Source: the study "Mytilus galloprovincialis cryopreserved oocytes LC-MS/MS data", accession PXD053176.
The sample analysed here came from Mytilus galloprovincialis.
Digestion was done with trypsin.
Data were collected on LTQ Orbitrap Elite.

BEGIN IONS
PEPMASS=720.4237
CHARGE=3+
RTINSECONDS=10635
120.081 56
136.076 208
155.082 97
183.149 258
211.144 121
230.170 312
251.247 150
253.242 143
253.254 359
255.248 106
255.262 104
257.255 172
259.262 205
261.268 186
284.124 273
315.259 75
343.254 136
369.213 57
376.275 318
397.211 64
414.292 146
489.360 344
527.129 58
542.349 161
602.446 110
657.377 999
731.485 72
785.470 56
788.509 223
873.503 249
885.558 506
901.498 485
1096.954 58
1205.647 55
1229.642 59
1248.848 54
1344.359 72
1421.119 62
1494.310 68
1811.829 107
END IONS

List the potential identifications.
[TMT6plex]-LAQDPFPLYPGEILK[TMT6plex] (prob. 0.99)

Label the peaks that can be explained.
mz,ion
657.377,b4
885.558,y6
901.498,b6
489.360,y2
376.275,y1
230.170,cleaved tag
284.124,PGE internal
183.149,PL-CO internal
873.503,a6
788.509,y5
136.076,Y immonium
542.349,b3
414.292,b2
343.254,b1
211.144,PL internal
602.446,y3
155.082,PG internal
315.259,a1
731.485,y4
397.211,PGEI internal
120.081,F immonium

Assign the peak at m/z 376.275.
The peak at m/z 376.275 comes from y1, that is, the last residue (K), charge 1+.